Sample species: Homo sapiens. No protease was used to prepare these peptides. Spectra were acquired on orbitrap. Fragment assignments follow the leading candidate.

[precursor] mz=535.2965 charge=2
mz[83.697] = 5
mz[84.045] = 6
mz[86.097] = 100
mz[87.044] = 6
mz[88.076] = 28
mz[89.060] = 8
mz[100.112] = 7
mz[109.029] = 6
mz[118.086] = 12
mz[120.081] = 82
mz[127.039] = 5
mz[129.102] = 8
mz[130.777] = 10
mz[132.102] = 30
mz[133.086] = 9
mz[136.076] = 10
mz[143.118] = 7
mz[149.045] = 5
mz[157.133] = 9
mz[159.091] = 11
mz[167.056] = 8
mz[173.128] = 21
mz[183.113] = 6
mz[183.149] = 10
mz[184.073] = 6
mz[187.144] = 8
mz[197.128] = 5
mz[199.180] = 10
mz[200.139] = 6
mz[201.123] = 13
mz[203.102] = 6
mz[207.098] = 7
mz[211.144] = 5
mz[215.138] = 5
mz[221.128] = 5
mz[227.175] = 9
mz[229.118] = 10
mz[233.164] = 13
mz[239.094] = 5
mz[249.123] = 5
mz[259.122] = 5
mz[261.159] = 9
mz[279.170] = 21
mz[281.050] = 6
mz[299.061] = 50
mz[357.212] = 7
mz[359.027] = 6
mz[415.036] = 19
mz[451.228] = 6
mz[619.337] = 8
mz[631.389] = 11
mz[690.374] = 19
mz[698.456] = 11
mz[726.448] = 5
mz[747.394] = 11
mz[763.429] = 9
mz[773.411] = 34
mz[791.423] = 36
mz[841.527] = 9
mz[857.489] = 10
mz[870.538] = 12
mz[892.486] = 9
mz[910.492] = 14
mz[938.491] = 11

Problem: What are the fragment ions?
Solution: 132.102 is y1 +L, 279.170 is y2 +F, 619.337 is b5, 690.374 is b6 +A, 791.423 is b7 +T, 938.491 is b8 +F, 261.159 is y2-H2O, 773.411 is b7-H2O, 763.429 is a7, 910.492 is a8, 357.212 is internal LAAT, 86.097 is immonium L/I, 120.081 is immonium F

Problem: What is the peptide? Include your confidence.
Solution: MRFLAATFL, 99%

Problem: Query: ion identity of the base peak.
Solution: The ion immonium L/I gives the peak at m/z 86.097; it corresponds to the immonium ion of leucine or isoleucine.

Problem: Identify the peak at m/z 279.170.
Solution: The ion observed at m/z 279.170 is y2. It represents the last 2 residues (FL), charge 1+.

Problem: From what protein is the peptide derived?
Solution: NPC intracellular cholesterol transporter 2 (NPC2, P61916), residues 1 to 9.

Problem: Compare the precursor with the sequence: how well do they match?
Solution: Since the calculated m/z is 535.2968, the error works out to -0.5 ppm.